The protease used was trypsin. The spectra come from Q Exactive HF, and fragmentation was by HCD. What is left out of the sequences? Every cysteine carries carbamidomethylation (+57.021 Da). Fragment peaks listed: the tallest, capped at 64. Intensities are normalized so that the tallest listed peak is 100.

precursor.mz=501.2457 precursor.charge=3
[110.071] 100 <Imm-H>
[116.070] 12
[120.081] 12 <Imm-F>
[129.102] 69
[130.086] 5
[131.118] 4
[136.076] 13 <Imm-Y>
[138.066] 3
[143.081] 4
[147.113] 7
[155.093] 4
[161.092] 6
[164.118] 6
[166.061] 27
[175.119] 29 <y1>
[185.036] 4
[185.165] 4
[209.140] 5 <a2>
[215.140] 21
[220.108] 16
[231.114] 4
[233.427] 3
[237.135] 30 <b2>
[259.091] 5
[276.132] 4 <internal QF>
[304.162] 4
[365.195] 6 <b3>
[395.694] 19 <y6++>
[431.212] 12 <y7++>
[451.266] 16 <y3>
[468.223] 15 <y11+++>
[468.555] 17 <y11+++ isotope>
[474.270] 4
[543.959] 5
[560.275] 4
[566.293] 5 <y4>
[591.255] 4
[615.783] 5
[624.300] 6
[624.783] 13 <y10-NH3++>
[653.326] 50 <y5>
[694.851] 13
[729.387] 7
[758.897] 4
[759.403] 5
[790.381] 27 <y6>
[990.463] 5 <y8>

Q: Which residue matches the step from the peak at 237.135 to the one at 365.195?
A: A residue mass of 128.059, that of glutamine (Q), matches the observed gap of 128.060.

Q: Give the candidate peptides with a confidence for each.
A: VHQFEAHSDYLR
Match probability: 99%